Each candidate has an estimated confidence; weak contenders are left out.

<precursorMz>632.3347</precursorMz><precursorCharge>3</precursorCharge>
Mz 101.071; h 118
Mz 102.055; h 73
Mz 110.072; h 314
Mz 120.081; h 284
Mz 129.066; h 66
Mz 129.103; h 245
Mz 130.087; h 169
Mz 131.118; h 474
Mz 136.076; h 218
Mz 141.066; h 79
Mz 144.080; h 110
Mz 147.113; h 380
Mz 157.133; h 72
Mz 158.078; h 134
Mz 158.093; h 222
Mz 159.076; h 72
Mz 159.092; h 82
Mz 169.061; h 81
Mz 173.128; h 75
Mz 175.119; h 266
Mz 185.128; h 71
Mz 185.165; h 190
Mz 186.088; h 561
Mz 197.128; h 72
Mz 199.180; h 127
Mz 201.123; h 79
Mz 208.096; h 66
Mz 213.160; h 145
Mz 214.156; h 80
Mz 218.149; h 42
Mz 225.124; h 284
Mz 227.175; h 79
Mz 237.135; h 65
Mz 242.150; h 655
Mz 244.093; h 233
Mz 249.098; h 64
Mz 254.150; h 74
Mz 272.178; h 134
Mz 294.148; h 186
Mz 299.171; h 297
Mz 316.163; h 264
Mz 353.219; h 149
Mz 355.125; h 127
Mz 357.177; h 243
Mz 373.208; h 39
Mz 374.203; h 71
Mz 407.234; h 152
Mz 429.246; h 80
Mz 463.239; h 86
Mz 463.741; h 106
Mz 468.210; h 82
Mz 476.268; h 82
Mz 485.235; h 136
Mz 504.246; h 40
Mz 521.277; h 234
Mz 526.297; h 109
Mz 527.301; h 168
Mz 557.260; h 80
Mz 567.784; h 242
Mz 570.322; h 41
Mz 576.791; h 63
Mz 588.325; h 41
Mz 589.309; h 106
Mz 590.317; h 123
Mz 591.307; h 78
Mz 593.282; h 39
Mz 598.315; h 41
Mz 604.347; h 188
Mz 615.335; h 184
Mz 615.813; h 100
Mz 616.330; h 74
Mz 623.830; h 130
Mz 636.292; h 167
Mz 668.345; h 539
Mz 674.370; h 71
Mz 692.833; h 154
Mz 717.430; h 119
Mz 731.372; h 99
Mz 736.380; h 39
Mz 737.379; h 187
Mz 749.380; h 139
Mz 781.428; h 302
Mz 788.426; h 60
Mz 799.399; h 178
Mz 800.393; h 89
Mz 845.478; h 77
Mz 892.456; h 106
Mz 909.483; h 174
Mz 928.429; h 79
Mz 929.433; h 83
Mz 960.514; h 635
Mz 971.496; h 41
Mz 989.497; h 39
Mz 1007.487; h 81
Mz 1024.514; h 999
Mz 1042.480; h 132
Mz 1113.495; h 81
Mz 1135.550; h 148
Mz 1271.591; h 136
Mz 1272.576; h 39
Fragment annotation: 147.11 y1 +K; 799.40 y6; 928.43 y7 +E; 1042.48 y8 +N; 1113.50 y9 +A; 557.26 y9^2+; 1271.59 y11 +SA; 636.29 y11^2+; 692.83 y12^2+ +L; 749.38 y13^2+ +L; 186.09 b2 +AN; 299.17 b3 +L; 129.10 y1-H2O; 130.09 y1-NH3; 169.06 b2-NH3; 158.09 a2; 101.07 immonium Q; 102.06 immonium E; 110.07 immonium H; 929.43 y7 13C
Leading candidate: ANLVLLSAANEGQC(cam)H(cam)LK (prob. 0.70)
Precursor neutral mass: 1893.982 Da

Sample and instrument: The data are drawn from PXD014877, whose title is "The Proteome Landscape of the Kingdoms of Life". The sample: organism: Gallus gallus; fraction: high-pH fraction 7. Protease used: trypsin. MS/MS on Q Exactive, fragmentation by HCD.